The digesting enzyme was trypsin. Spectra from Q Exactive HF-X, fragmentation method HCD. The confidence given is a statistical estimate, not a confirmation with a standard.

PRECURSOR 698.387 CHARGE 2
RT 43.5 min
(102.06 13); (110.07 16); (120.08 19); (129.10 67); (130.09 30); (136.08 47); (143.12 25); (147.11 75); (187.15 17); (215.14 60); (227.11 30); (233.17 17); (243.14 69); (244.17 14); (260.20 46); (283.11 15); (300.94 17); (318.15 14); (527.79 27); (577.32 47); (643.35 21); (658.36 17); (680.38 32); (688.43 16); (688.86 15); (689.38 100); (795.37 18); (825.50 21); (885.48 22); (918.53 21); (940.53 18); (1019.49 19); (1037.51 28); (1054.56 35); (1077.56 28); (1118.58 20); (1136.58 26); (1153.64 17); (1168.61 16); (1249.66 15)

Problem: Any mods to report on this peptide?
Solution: None to report.

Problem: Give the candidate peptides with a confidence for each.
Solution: ELVNDHSIEVLK (0.99)

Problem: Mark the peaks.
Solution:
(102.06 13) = a_1; (110.07 16) = imm H; (120.08 19) = n/a; (129.10 67) = y_1-H2O; (130.09 30) = y_1-NH3; (136.08 47) = n/a; (143.12 25) = n/a; (147.11 75) = y_1; (187.15 17) = n/a; (215.14 60) = a_2; (227.11 30) = n/a; (233.17 17) = n/a; (243.14 69) = b_2; (244.17 14) = n/a; (260.20 46) = y_2; (283.11 15) = n/a; (300.94 17) = n/a; (318.15 14) = n/a; (527.79 27) = y_9(2+); (577.32 47) = y_10(2+); (643.35 21) = n/a; (658.36 17) = n/a; (680.38 32) = n/a; (688.43 16) = y_6; (688.86 15) = n/a; (689.38 100) = precursor-H2O(2+); (795.37 18) = b_7; (825.50 21) = y_7; (885.48 22) = n/a; (918.53 21) = n/a; (940.53 18) = y_8; (1019.49 19) = b_9-H2O; (1037.51 28) = b_9; (1054.56 35) = y_9; (1077.56 28) = n/a; (1118.58 20) = n/a; (1136.58 26) = b_10; (1153.64 17) = y_10; (1168.61 16) = n/a; (1249.66 15) = b_11